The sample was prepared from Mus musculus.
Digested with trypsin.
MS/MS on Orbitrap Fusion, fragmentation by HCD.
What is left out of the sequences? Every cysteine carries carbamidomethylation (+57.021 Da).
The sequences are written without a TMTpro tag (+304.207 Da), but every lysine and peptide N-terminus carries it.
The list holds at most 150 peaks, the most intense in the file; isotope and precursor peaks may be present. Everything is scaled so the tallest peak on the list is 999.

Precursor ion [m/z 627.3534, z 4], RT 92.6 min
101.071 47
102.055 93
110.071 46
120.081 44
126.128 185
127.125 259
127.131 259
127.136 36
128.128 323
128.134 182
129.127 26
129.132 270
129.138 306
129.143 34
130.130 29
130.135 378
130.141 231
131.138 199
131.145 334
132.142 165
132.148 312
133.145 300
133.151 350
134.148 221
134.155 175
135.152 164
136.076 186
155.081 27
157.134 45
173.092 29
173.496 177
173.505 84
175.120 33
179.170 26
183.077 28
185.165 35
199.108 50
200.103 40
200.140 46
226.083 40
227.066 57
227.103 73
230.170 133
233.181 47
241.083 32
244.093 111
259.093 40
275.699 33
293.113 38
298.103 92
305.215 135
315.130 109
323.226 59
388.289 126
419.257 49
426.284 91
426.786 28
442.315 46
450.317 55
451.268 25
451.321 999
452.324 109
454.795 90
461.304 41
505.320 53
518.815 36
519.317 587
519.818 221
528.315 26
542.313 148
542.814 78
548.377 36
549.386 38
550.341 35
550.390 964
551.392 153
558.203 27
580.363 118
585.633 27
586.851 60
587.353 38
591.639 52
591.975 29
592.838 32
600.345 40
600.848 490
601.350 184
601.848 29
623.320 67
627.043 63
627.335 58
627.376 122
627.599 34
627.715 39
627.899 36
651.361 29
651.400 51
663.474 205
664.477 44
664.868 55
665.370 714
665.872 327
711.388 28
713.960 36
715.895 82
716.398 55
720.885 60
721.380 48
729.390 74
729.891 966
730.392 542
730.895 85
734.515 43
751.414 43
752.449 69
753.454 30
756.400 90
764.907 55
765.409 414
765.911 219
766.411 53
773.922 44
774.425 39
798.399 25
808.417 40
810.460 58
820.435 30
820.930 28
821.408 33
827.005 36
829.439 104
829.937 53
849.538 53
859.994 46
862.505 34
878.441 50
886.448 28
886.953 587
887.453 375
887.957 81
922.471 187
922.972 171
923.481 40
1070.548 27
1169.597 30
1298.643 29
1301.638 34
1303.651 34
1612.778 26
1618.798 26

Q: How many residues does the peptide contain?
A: The peptide is 14 residues long.

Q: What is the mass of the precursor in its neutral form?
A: The expression (m/z − 1.00728) × 4 evaluates to 2505.384 Da.

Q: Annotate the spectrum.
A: {"451.32": "y1", "550.39": "y2", "275.70": "y2²⁺", "663.47": "y3", "734.52": "y4", "849.54": "y5", "419.26": "b1", "426.28": "b2²⁺", "454.80": "b3²⁺", "519.32": "b4²⁺", "600.85": "b5²⁺", "665.37": "b6²⁺", "729.89": "b7²⁺", "765.41": "b8²⁺", "829.44": "b9²⁺", "886.95": "b10²⁺", "922.47": "b11²⁺", "720.89": "b7-H2O²⁺", "756.40": "b8-H2O²⁺", "820.44": "b9-H2O²⁺", "878.44": "b10-NH3²⁺", "200.10": "int AQ", "241.08": "int EE-H2O", "244.09": "int QD", "259.09": "int EE", "293.11": "int EY", "315.13": "int AQD", "101.07": "Q immonium", "102.06": "E immonium", "136.08": "Y immonium", "305.22": "whole tag", "126.13": "reporter ion", "127.13": "reporter ion", "127.13": "reporter ion", "127.14": "reporter ion", "128.13": "reporter ion", "128.13": "reporter ion", "129.13": "reporter ion", "129.13": "reporter ion", "129.14": "reporter ion", "129.14": "reporter ion", "130.13": "reporter ion", "130.14": "reporter ion", "130.14": "reporter ion", "131.14": "reporter ion", "131.15": "reporter ion", "132.14": "reporter ion", "132.15": "reporter ion", "133.15": "reporter ion", "133.15": "reporter ion", "134.15": "reporter ion", "134.16": "reporter ion", "135.15": "reporter ion", "426.79": "b2²⁺+i", "452.32": "y1+i", "519.82": "b4²⁺+i", "551.39": "y2+i", "601.35": "b5²⁺+i", "601.85": "b5²⁺+2i", "664.48": "y3+i", "665.87": "b6²⁺+i", "730.39": "b7²⁺+i", "730.90": "b7²⁺+2i", "765.91": "b8²⁺+i", "766.41": "b8²⁺+2i", "820.93": "b9-H2O²⁺+i", "829.94": "b9²⁺+i", "887.45": "b10²⁺+i", "887.96": "b10²⁺+2i", "922.97": "b11²⁺+i", "923.48": "b11²⁺+2i"}

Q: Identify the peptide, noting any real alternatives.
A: NKGEYEEAQDAIVK (confidence 0.99)